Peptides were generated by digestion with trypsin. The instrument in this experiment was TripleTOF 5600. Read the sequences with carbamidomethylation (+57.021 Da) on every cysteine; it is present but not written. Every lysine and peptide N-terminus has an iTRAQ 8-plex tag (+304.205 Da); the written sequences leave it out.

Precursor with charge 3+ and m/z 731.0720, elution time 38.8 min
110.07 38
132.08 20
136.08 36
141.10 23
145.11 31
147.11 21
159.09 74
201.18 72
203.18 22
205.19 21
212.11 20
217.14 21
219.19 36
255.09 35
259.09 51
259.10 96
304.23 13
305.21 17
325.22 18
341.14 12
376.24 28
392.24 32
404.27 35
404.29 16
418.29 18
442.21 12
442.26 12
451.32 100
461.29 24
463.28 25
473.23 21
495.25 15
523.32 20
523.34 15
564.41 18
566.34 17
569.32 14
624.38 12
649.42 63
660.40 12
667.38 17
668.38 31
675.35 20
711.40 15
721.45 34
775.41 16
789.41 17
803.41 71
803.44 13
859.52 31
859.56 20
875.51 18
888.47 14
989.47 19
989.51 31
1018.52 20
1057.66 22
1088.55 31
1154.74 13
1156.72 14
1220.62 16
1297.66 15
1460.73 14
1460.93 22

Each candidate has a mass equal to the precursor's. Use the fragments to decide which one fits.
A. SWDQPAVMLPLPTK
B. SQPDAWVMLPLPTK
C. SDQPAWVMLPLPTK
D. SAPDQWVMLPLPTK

D, that is, SAPDQWVMLPLPTK.

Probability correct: 99%
Fragment assignments:
- 451.32: y1
- 159.09: imm(W)
- 803.41: b5
- 649.42: y3
- 392.24: b1
- 1088.55: b7
- 989.51: b6
- 463.28: b2
- 859.56: y5
- 675.35: b4
- 325.22: y3^2